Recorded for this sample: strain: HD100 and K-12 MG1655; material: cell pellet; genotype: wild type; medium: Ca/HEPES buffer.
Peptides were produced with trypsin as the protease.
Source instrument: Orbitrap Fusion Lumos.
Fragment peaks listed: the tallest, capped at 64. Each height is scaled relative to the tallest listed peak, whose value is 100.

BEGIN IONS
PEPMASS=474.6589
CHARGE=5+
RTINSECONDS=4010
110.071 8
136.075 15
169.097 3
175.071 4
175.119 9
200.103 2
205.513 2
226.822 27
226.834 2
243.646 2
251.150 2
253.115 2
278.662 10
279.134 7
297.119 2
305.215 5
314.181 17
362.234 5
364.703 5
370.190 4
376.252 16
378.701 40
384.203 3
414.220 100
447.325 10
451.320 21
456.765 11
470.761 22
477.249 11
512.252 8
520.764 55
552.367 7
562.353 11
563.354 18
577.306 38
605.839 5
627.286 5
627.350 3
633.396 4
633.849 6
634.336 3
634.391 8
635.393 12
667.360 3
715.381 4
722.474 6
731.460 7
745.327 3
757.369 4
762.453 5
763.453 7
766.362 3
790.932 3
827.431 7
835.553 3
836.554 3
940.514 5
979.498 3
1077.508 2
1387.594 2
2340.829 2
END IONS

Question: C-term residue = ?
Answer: R (arginine).

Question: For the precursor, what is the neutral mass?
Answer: Neutral mass = 5 × (m/z − 1.00728) = 2368.258 Da.

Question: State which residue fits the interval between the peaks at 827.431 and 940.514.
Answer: A residue mass of 113.084, that of leucine or isoleucine (L/I), matches the observed gap of 113.083.

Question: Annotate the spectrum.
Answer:
ion	m/z
y1	175.119
y4	512.252
y5	627.286
y8++	477.249
y9++	520.764
y10++	577.306
y11++	633.849
y12++	715.381
b2++	278.662
b3	627.350
b3++	314.181
b4++	378.701
b5	827.431
b5++	414.220
b6	940.514
b6++	470.761
y6-NH3	766.362
b4-NH3++	370.190
immonium H	110.071
immonium Y	136.075
intact tag	305.215

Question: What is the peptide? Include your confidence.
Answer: (+304.21)-HNAEALYILSGIRDEAHR
How sure: 0.99
Alternative assignments: nothing close

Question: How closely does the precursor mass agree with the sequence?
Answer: Against the calculated m/z of 474.6587, the error is +0.4 ppm.